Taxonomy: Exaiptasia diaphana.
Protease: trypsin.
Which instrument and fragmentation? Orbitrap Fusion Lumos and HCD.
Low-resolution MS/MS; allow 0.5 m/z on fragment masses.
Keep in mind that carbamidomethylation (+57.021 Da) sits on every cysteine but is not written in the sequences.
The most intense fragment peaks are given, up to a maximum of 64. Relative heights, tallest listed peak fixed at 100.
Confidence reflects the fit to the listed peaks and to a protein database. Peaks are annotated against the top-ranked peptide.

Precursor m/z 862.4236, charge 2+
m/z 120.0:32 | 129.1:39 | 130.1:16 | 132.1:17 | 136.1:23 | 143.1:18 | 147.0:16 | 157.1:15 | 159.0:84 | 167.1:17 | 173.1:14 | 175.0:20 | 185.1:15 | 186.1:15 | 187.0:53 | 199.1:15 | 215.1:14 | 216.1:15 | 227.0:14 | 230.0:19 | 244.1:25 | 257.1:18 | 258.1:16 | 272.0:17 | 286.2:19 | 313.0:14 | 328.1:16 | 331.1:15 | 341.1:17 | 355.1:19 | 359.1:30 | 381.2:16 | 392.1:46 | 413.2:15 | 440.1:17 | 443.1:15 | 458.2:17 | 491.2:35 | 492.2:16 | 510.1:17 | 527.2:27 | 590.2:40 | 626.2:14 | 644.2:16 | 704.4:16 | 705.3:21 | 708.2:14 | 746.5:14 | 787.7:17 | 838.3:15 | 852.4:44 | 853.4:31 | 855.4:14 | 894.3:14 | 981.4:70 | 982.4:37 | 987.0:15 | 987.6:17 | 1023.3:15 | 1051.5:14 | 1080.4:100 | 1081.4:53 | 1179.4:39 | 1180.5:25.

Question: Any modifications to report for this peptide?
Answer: No reportable modification.

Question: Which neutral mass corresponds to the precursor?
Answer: 1722.833 Da; that is (m/z − 1.00728) times 2.

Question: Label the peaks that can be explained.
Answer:
120.0  imm(F)
129.1  y1-18
147.0  y1
159.0  a2
187.0  b2
216.1  a3
244.1  b3
331.1  a4
341.1  b4-18
359.1  b4
392.1  y4
491.2  y5
527.2  b6-18
590.2  y6
626.2  b7-18
644.2  b7
705.3  y7
852.4  y8
981.4  y9
982.4  y9 13C
1080.4  y10
1081.4  y10 13C
1179.4  y11
1180.5  y11 13C

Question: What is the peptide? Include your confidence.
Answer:
1) SVGDGEVVEFDVVSGTK (high, 99%)

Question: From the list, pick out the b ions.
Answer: b2, b3, b4 and b7.

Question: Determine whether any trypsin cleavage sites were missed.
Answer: No, none.